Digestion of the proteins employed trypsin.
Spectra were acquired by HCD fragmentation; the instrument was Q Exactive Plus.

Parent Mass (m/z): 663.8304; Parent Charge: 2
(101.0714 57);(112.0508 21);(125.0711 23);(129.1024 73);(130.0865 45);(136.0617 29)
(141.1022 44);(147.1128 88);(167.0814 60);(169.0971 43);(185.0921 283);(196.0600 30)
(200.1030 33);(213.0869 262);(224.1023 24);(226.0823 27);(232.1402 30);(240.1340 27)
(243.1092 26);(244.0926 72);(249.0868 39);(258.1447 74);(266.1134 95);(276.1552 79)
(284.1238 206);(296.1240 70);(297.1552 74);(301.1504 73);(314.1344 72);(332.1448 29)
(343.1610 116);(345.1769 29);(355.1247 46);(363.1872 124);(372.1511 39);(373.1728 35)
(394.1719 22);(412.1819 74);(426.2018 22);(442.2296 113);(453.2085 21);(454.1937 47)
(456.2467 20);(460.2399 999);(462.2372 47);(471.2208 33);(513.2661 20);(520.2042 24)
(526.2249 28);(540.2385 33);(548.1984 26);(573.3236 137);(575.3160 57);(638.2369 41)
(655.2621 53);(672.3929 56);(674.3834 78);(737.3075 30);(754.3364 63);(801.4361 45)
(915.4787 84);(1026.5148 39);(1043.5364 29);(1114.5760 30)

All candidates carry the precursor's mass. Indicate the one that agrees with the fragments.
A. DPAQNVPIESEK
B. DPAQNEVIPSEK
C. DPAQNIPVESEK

Choice B (DPAQNEVIPSEK).

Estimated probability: 0.99
Explained peaks:
101.0714,immonium Q
129.1024,y1-H2O
130.0865,y1-NH3
141.1022,internal-PA-CO
147.1128,y1
169.0971,internal-PA
185.0921,a2
200.1030,internal-AQ
213.0869,b2
226.0823,internal-NE-H2O
243.1092,internal-QN
244.0926,internal-NE
258.1447,y2-H2O
266.1134,b3-H2O
276.1552,y2
284.1238,b3
296.1240,internal-PSE-H2O
297.1552,internal-PAQ
314.1344,internal-PSE
343.1610,internal-NEV
345.1769,y3-H2O
363.1872,y3
372.1511,internal-QNE
394.1719,b4-H2O
412.1819,b4
442.2296,y4-H2O
456.2467,internal-NEVI
460.2399,y4
471.2208,internal-QNEV
513.2661,y9-H2O 2+
526.2249,b5
540.2385,internal-PAQNE
573.3236,y5
638.2369,b6-NH3
655.2621,b6
672.3929,y6
737.3075,b7-NH3
754.3364,b7
801.4361,y7
915.4787,y8
1026.5148,y9-NH3
1043.5364,y9
1114.5760,y10